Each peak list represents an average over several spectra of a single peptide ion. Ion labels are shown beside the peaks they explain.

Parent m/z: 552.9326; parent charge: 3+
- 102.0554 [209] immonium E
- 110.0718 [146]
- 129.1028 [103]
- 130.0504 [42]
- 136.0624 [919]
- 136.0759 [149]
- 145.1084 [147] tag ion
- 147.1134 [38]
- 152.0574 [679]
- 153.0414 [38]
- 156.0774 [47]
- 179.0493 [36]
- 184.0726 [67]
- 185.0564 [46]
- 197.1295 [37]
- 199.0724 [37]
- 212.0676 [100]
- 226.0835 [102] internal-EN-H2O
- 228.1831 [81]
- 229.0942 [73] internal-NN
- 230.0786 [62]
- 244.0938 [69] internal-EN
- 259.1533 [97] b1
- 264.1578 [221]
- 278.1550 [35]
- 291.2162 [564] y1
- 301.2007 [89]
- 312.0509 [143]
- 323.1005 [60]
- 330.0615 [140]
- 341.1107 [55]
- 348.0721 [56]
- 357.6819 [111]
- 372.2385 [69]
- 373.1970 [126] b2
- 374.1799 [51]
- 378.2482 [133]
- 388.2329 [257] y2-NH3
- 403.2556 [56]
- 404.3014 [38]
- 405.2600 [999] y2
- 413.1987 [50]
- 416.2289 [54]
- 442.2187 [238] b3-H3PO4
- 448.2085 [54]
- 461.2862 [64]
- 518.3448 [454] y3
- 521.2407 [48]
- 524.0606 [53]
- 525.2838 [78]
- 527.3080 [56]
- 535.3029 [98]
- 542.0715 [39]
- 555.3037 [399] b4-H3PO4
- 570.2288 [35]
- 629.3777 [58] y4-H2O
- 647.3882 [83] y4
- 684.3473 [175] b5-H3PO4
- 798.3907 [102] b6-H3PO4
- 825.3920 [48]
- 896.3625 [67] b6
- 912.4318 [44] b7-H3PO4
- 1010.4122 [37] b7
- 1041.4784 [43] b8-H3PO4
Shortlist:
- [+144.1021]-NNS[+79.9663]LENNEINK[+144.1021]: 0.99
Modified residues: an iTRAQ 4-plex tag on the N-terminus, phosphorylation on S3 and an iTRAQ 4-plex tag on K11
Formula: C59[13C]6H110N19[15N]2O27P
Theoretical neutral mass: 1655.7760 Da
Matched intensity: 49%
Order taken from the database: S3-N6

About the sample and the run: The sample analysed here came from Plasmodium falciparum. Fragmented by HCD.